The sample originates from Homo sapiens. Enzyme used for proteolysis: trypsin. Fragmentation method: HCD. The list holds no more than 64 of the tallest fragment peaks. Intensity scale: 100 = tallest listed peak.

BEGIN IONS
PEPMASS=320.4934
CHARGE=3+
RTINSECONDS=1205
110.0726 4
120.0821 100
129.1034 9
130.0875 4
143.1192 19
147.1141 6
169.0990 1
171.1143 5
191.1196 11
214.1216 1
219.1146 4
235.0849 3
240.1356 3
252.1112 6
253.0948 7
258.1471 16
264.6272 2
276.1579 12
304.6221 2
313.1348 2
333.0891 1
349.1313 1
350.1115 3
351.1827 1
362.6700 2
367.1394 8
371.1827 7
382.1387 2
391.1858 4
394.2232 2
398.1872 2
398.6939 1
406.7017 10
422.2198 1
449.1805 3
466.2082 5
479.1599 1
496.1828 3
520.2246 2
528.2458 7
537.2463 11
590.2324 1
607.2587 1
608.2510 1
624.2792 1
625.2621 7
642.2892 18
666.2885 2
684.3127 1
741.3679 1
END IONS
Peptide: FAVNHDEK [high]
Modifications: none
Precursor mass error: +7.8 ppm
Share of listed intensity explained: 88%
Bond coverage: 7 of 7
Source protein: Rho GTPase-activating protein 12 (ARHGAP12, Q8IWW6)
Location: 705-712
Neutral mass: 958.458 Da
Residues whose order the peaks leave open: none
Labelled peaks: y_1 (147.11) | y_2 (276.16) | y_3 (391.19) | y_4 (528.25) | y_4^2 (264.63) | y_5 (642.29) | y_6^2 (371.18) | y_7^2 (406.70) | b_2 (219.11) | b_6 (684.31) | y_1-18 (129.10) | y_1-17 (130.09) | y_2-18 (258.15) | y_5-18 (624.28) | y_5-17 (625.26) | y_5-17^2 (313.13) | y_6-17^2 (362.67) | y_7-17^2 (398.19) | a_2 (191.12) | internal AV-28 (143.12) | internal AV (171.11) | internal VN (214.12) | internal NH (252.11) | internal HD (253.09) | internal VNH (351.18) | internal NHD (367.14) | internal HDE (382.14) | internal AVNH (422.22) | internal VNHD (466.21) | internal NHDE (496.18) | imm. H (110.07) | imm. F (120.08)